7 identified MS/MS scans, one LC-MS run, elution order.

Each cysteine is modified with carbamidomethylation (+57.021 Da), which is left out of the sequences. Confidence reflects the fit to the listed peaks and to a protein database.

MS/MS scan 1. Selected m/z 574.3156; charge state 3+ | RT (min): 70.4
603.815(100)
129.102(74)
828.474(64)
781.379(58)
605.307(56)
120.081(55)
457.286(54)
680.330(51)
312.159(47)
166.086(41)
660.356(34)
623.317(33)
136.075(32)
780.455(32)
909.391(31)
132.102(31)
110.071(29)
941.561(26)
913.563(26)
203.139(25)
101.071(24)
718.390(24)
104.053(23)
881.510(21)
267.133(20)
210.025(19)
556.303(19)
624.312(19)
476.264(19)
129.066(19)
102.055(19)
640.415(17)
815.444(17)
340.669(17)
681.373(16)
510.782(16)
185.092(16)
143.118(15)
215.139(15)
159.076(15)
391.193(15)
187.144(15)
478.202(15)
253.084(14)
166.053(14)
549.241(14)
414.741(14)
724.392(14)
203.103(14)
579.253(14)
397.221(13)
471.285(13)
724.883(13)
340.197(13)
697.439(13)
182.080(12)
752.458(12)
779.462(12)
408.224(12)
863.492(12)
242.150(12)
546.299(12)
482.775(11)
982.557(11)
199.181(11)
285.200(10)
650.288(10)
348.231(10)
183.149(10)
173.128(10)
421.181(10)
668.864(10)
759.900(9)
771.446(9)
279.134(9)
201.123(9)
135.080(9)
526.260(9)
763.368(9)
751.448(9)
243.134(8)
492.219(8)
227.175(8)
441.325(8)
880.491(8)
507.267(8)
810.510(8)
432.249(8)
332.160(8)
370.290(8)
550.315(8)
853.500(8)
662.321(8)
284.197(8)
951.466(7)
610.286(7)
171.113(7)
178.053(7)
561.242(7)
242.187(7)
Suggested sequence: LKAGQHSQAVADLQAAL
Confidence: probable, 90%
Precursor error: -1.1 ppm
Intensity explained: 16%
Fragment ions: 603.815 b12++, 660.356 b13++, 132.102 y1+, 110.071 Imm-H, 203.139 y2+, 101.071 Imm-Q, 510.782 b10++, 724.392 b14++, 546.299 b11++, 759.900 b15++, 242.187 b2+

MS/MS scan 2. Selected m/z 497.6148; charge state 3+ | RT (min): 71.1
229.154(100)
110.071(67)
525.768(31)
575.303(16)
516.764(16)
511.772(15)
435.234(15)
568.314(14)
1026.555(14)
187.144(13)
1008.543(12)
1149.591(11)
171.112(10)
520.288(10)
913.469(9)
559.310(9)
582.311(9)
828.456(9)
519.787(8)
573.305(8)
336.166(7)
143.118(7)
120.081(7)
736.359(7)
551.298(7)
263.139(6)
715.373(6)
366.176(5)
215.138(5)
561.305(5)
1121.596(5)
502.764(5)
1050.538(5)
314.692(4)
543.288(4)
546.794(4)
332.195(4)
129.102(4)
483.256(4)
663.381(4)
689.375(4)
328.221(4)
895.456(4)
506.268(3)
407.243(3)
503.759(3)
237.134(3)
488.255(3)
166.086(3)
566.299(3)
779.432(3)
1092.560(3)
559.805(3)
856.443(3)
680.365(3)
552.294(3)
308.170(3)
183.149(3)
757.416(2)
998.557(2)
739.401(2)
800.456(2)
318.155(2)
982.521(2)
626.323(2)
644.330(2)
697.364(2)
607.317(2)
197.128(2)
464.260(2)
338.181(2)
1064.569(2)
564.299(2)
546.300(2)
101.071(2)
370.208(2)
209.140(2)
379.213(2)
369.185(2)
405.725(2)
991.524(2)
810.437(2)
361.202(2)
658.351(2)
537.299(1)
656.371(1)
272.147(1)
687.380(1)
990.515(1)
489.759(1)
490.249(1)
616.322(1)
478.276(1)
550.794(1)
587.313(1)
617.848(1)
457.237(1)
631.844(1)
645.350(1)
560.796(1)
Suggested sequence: LGTDRITAPTHVPL
Confidence: confident, 99%
Precursor error: -1.8 ppm
Intensity explained: 53%
Fragment ions: 229.154 y2+, 110.071 Imm-H, 435.234 internal PTHV, 1026.555 b10+, 187.144 internal IT-CO, 1008.543 b10-H2O+, 171.112 b2+, 582.311 b11++, 828.456 b8+, 573.305 b11-H2O++, 336.166 internal PTH, 143.118 a2+, 263.139 b5-H2O++, 215.138 internal IT, 543.288 b5+, 332.195 y6++, 663.381 y6+, 689.375 y13++, 328.221 y3+, 237.134 internal HV, 680.365 b13++, 757.416 b7+, 998.557 a10+, 739.401 b7-H2O+, 800.456 a8+, 318.155 internal PTH-H2O, 197.128 internal VP, 338.181 internal THV, 370.208 b7-H2O++, 209.140 internal HV-CO, 379.213 b7++, 405.725 b8-H2O++, 810.437 b8-H2O+, 656.371 b6+, 272.147 b5++, 631.844 b12++

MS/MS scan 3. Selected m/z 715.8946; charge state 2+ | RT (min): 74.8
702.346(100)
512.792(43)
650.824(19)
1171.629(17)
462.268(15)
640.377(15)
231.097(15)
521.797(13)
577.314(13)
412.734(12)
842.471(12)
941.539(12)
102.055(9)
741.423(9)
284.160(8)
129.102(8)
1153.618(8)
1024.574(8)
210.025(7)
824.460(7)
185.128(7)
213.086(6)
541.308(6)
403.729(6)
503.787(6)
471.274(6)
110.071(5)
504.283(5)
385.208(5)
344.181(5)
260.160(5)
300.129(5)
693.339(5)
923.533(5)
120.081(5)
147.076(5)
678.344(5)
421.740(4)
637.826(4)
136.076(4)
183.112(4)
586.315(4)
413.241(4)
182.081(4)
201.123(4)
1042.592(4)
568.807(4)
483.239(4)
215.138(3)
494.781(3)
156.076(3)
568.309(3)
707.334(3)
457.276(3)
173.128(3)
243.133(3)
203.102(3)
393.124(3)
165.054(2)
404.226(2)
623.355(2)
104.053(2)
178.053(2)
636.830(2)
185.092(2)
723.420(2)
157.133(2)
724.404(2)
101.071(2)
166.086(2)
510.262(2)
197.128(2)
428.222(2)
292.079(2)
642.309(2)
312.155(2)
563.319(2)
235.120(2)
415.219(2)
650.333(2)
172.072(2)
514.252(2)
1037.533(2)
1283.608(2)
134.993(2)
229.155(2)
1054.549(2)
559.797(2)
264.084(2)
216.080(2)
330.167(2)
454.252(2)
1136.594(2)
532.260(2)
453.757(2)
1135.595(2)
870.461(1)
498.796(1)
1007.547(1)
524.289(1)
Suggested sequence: NGQKLVTTVTEIAG
Confidence: confident, 99%
Precursor error: -2.1 ppm
Intensity explained: 52%
Fragment ions: 512.792 b10-H2O++, 1171.629 b11+, 462.268 b9-H2O++, 640.377 b6+, 231.097 internal TE, 521.797 b10++, 577.314 b11-H2O++, 412.734 b8-H2O++, 842.471 b8+, 941.539 b9+, 102.055 Imm-E, 741.423 b7+, 1153.618 b11-H2O+, 1024.574 b10-H2O+, 824.460 b8-H2O+, 185.128 internal IA, 213.086 internal TE-H2O, 541.308 b5+, 471.274 b9++, 344.181 internal TEI, 260.160 y3+, 300.129 b3+, 923.533 b9-H2O+, 147.076 y2+, 421.740 b8++, 183.112 internal VT-H2O, 586.315 b11++, 201.123 internal VT, 1042.592 b10+, 215.138 internal EI-CO, 173.128 internal VT-CO, 243.133 internal EI, 203.102 internal TT, 623.355 b6-NH3+, 185.092 internal TT-H2O, 723.420 b7-H2O+, 157.133 internal IA-CO, 724.404 b7-NH3+, 101.071 Imm-Q, 428.222 b4+, 312.155 internal VTE-H2O, 415.219 internal TEIA, 172.072 b2+, 330.167 internal VTE

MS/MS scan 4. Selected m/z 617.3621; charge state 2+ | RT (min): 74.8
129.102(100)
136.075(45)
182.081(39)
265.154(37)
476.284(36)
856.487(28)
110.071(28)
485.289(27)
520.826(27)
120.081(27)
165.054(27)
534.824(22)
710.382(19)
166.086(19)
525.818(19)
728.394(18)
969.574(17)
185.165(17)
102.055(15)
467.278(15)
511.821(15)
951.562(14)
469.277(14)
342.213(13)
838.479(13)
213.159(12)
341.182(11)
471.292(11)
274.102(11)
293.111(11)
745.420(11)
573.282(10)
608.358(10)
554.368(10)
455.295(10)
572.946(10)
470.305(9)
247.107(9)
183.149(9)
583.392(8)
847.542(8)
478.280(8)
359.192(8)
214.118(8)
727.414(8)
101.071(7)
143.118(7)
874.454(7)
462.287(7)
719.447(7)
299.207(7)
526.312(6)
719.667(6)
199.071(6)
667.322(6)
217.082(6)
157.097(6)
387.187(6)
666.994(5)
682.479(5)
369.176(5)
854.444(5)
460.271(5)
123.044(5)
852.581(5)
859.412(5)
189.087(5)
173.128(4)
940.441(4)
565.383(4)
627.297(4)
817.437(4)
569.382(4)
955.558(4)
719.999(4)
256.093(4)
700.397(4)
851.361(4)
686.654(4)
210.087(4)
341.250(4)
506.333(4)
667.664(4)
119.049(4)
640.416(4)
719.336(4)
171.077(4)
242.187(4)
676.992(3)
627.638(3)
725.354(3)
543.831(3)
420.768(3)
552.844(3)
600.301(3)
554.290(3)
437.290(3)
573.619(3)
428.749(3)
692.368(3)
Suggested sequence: ESGLKGGVKIVF
Confidence: confident, 99%
Precursor error: -2.6 ppm
Intensity explained: 40%
Fragment ions: 265.154 y2+, 476.284 b10-H2O++, 856.487 b9+, 485.289 b10++, 120.081 Imm-F, 534.824 b11++, 710.382 b8-H2O+, 166.086 y1+, 525.818 b11-H2O++, 728.394 b8+, 969.574 b10+, 102.055 a1+, 951.562 b10-H2O+, 342.213 internal KGGV, 838.479 b9-H2O+, 274.102 b3+, 608.358 p-H2O++, 847.542 y8+, 359.192 a4+, 214.118 internal GGV, 719.447 y7+, 299.207 internal GLK, 526.312 b11-NH3++, 199.071 b2-H2O+, 217.082 b2+, 387.187 b4+, 369.176 b4-H2O+, 189.087 a2+, 256.093 b3-H2O+, 700.397 a8+, 506.333 y4+, 543.831 y11-H2O++, 552.844 y11++, 554.290 b6-H2O+, 428.749 b9++

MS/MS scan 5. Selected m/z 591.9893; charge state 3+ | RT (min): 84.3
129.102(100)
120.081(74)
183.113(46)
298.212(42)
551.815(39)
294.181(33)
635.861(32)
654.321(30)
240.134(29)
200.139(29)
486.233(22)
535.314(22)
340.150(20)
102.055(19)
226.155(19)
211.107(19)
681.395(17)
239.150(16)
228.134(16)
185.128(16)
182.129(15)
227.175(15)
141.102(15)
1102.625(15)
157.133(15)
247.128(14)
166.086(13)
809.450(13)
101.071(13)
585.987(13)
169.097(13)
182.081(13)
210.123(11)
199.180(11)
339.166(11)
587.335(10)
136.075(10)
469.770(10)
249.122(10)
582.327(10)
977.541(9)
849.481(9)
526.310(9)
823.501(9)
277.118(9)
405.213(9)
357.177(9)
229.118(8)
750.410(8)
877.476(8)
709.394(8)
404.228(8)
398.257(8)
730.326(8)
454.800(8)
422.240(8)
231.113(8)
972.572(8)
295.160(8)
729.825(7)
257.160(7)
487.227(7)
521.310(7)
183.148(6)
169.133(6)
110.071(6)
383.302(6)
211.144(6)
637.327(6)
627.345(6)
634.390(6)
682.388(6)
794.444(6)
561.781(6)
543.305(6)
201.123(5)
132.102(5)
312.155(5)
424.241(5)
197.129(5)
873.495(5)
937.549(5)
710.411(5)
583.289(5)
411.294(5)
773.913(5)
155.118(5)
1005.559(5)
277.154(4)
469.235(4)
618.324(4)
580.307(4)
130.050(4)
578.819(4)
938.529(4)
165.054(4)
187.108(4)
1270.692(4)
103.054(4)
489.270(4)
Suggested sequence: QVEFPAPKNELVQKF
Confidence: confident, 99%
Precursor error: -0.0 ppm
Intensity explained: 51%
Fragment ions: 120.081 Imm-F, 551.815 y9++, 294.181 y2+, 635.861 y11++, 654.321 b6-H2O+, 200.139 a2+, 486.233 b4-H2O+, 340.150 b3-NH3+, 102.055 Imm-E, 226.155 internal PK, 211.107 b2-NH3+, 681.395 internal PKNELV, 228.134 b2+, 141.102 internal PA-CO, 1102.625 y9+, 166.086 y1+, 101.071 a1+, 585.987 p-H2O+++, 169.097 internal PA, 210.123 b2-H2O+, 339.166 b3-H2O+, 587.335 y10++, 249.122 internal EF-CO, 582.327 internal PKNEL, 277.118 internal EF, 405.213 y3-NH3+, 357.177 b3+, 229.118 internal VE, 877.476 y7+, 709.394 y12++, 404.228 y3-H2O+, 422.240 y3+, 257.160 internal QK, 521.310 y4+, 637.327 internal PAPKNE, 627.345 y11-NH3++, 634.390 y5+, 561.781 b10-H2O++, 543.305 y9-NH3++, 201.123 internal VE-CO, 583.289 b5-H2O+, 773.913 y13++, 277.154 y2-NH3+, 618.324 b11-H2O++, 578.819 y10-NH3++

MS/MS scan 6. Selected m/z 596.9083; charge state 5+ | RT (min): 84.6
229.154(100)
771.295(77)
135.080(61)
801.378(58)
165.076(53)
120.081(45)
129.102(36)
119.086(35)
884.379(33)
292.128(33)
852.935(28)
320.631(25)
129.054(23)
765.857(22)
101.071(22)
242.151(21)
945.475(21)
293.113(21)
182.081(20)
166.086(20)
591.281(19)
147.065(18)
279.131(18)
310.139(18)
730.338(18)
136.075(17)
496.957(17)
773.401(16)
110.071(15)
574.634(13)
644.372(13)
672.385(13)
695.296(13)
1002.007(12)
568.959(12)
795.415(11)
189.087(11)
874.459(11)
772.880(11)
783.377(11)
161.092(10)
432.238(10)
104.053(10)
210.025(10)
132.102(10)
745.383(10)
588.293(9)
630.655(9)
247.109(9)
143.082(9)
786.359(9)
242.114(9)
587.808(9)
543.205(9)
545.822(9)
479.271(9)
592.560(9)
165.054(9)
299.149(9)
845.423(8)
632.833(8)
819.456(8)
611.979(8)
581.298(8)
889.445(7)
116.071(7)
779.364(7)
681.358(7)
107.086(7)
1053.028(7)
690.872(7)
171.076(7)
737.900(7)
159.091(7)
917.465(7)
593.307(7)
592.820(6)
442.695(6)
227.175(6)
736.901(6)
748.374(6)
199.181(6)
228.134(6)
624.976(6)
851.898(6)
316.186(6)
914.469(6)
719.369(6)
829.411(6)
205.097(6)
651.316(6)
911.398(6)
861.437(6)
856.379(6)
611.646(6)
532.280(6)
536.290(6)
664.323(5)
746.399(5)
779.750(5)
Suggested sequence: SKHQTVQLPREGLDDQGLTKDFGNSPL
Confidence: probable, 90%
Precursor error: +0.0 ppm
Intensity explained: 27%
Fragment ions: 229.154 y2+, 801.378 y15-H2O++, 120.081 Imm-F, 852.935 b15++, 101.071 Imm-Q, 945.475 b17++, 110.071 Imm-H, 1002.007 b18++, 568.959 b15+++, 795.415 b14++, 161.092 b4+++, 132.102 y1+, 630.655 b17+++, 611.979 b16+++ iso1, 681.358 b6+, 737.900 b13++, 593.307 p-H2O^5, 316.186 y3+, 611.646 b16+++
Further peaks fit a co-eluting peptide: MCGPPPMIQY, 2+, precursor 597.26. Ions: 182.081 y1+, 310.139 y2+, 543.205 b5+, 651.316 y5+, 771.295 b7+, 845.423 y7+, 884.379 b8+

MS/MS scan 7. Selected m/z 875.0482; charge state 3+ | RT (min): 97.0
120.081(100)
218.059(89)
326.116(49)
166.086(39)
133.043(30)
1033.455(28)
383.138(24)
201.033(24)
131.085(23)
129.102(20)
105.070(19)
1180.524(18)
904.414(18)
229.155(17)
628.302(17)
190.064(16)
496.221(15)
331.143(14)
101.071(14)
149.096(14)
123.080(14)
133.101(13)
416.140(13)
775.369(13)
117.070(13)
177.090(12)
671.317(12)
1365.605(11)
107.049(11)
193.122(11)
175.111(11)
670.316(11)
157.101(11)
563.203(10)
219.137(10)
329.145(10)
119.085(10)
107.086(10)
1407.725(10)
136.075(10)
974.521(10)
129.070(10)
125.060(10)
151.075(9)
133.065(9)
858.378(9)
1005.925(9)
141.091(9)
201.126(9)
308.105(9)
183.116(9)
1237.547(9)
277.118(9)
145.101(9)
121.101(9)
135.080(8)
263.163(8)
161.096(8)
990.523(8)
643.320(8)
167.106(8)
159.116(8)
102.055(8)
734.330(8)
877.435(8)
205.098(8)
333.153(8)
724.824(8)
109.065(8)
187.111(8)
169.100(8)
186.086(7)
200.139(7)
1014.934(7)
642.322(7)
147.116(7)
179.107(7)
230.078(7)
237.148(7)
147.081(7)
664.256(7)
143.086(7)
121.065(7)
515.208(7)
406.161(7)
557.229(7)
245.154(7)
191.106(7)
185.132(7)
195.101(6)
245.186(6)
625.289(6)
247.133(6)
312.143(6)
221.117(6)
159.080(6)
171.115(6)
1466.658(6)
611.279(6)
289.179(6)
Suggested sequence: KAENGQFEEFGQTFGENDVIGCF
Confidence: confident, 99%
Precursor error: -4.0 ppm
Intensity explained: 39%
Fragment ions: 120.081 Imm-F, 326.116 y2+, 166.086 y1+, 133.043 Imm-C(cam), 1033.455 b9+, 383.138 y3+, 1180.524 b10+, 904.414 b8+, 628.302 b6+, 496.221 y4+, 331.143 internal IGC, 101.071 Imm-Q, 416.140 internal GEND, 775.369 b7+, 1365.605 b12+, 329.145 internal NDV, 1005.925 b18-H2O++, 308.105 y2-H2O+, 1237.547 b11+, 102.055 Imm-E, 333.153 internal GQF, 724.824 b13-H2O++, 200.139 b2+, 1014.934 b18++, 406.161 internal FEE, 1466.658 b13+, 611.279 b6-NH3+

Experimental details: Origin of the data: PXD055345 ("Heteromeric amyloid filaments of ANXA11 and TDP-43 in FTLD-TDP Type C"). The sample is from Homo sapiens. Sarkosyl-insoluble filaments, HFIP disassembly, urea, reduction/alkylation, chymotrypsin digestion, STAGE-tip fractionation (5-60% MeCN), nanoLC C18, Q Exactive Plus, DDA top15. Sample conditions: material: prefrontal cortex, sarkosyl-insoluble filament extract; clinical group: FTLD-TDP type C; extract: sarkosyl-insoluble, chymotrypsin digest; fraction: 4. Digestion: chymotrypsin. The fragmentation method was HCD, and the measurements were made on Q Exactive Plus.